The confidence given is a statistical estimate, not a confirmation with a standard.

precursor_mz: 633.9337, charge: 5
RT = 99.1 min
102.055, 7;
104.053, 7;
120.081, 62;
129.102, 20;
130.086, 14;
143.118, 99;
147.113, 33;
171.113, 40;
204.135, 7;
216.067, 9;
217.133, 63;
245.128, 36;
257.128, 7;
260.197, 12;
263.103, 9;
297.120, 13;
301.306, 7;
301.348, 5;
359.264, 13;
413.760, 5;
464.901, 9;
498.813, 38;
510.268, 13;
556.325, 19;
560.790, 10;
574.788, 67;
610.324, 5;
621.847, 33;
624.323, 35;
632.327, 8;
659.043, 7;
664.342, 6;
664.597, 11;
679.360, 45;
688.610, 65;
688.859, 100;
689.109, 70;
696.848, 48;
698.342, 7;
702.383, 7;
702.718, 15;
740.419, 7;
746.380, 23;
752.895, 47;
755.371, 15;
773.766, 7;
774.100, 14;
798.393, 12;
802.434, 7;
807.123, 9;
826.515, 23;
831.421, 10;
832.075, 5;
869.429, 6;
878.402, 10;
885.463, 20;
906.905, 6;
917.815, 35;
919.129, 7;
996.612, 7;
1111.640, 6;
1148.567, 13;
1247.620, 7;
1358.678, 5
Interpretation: AVPFPPTHRLTSEEVFDMDGIPRVDVLK
Match probability: 90%
Precursor error: -0.2 ppm
Explained intensity: 50%
Cleavages seen: 13 of 27
Protein: Serine/threonine-protein phosphatase 2B catalytic subunit beta isoform (Ppp3cb, P48453)
Species: Mus musculus
Neutral mass: 3164.632 Da
Annotation:
Imm-E	102.055
Imm-M	104.053
Imm-F	120.081
y1-H2O	129.102
y1-NH3	130.086
a2	143.118
y1	147.113
b2	171.113
internal PF-CO	217.133
internal PF	245.128
y2	260.197
internal FD	263.103
y3	359.264
y7^2	413.760
y9^2	498.813
y10^2	556.325
y11^2	621.847
y12^2	679.360
y13^2	752.895
y14^2	802.434
y7	826.515
y23^3	885.463
y24^3	917.815
y9	996.612
y10	1111.640

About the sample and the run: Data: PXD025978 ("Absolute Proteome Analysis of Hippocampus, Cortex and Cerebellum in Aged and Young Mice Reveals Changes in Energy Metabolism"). Organism of origin: Mus musculus. Sample details: strain: C57BL/10J; extract: SDS lysate, MED FASP LysC and trypsin digest. Protease for the digest: trypsin. Instrument used: Q Exactive HF. Fragmentation used: HCD.